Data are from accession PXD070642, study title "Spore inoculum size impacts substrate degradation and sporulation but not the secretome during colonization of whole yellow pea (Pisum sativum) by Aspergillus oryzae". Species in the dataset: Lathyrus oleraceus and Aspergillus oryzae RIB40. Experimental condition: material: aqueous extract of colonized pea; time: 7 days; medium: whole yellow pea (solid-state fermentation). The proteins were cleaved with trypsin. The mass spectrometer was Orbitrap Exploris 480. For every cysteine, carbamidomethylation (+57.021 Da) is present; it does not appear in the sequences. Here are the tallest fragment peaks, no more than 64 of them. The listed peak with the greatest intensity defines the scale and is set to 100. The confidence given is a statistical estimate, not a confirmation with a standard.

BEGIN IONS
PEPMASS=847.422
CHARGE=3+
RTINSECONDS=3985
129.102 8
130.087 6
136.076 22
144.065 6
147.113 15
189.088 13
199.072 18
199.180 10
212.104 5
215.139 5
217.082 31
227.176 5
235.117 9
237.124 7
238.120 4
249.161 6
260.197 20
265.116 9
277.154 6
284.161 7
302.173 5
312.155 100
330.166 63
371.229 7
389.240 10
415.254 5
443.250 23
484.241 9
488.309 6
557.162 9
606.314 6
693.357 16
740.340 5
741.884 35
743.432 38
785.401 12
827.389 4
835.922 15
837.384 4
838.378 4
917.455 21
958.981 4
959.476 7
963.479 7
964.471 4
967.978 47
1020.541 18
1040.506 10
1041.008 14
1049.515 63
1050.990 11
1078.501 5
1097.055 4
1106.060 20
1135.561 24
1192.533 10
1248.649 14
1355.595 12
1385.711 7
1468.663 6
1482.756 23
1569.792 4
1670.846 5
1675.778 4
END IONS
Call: DTLLYTYTSPHLDGGYPGTVEIK (99%)
Modifications: none; Formula: C116H174N26O38; Theoretical neutral mass: 2539.2482 Da; Cleavages seen: 17 of 22; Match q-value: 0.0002; Organism: Aspergillus oryzae; Order not fixed by the main ion series: D1-T2, G14-Y16, P17-T19
Peak annotations:
129.10 y1-H2O
130.09 y1-NH3
136.08 imm(Y)
147.11 y1
189.09 a2
199.07 b2-H2O
199.18 internal LL-CO
215.14 internal TL
217.08 b2
227.18 internal LL
235.12 internal PH
249.16 internal LY-CO
260.20 y2
277.15 internal LY
302.17 a3
312.16 b3-H2O
330.17 b3
371.23 y3-H2O
389.24 y3
415.25 a4
443.25 b4
484.24 internal PGTVE
488.31 y4
606.31 b5
693.36 y13²⁺
741.88 y14²⁺
743.43 y7
785.40 y15²⁺
835.92 y16²⁺
917.46 y17²⁺
958.98 y18-H2O²⁺
959.48 y18-H2O²⁺ 13C
967.98 y18²⁺
1020.54 y10
1049.52 y19²⁺
1097.06 y20-H2O²⁺
1106.06 y20²⁺
1135.56 y11
1248.65 y12
1385.71 y13
1482.76 y14
1569.79 y15
1670.85 y16